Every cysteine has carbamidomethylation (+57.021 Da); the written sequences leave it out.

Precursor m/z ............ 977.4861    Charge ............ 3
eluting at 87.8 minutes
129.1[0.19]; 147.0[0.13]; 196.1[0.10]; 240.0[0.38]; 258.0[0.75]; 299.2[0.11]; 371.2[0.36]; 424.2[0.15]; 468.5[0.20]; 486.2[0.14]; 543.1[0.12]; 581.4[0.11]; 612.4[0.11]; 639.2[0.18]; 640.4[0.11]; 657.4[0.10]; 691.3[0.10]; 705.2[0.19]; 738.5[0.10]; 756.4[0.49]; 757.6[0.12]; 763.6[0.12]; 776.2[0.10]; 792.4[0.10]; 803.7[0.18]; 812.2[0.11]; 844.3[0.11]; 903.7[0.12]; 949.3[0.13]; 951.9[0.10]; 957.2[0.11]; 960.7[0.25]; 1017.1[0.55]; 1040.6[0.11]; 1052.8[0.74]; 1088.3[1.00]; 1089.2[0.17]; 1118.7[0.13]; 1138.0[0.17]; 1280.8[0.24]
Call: (fo)-TQLDGNVAALNAETGETVWKVENSDIK
Confidence: 90%
Modifications: formylation on the N-terminus | Precursor mass error: +2.0 ppm | Bonds covered: 14 of 26 | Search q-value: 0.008 | Neutral mass: 2929.436 Da | Stretches of unproven order: T1-Q2, A12-E13, T14-V18, W19-V21, E22-I26
Annotated peaks:
* 129.1 = y1-H2O
* 147.0 = y1
* 240.0 = b2-H2O
* 258.0 = b2
* 371.2 = b3
* 486.2 = b4
* 543.1 = b5
* 639.2 = b6-H2O
* 657.4 = b6
* 705.2 = y6
* 756.4 = b7
* 757.6 = b7 isotope
* 803.7 = y14++
* 903.7 = y16++
* 960.7 = y17++
* 1017.1 = y18++
* 1052.8 = y19++
* 1088.3 = y20++
* 1118.7 = y9
* 1138.0 = y21++
* 1280.8 = y24++

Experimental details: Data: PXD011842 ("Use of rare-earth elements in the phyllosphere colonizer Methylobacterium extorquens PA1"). This sample is of Methylorubrum extorquens PA1 origin. Conditions of this sample: strain: PA1; material: bacterial cells. The protease used was trypsin. The spectra come from Orbitrap Fusion, and fragmentation was by HCD. Low-resolution MS/MS; allow 0.5 m/z on fragment masses.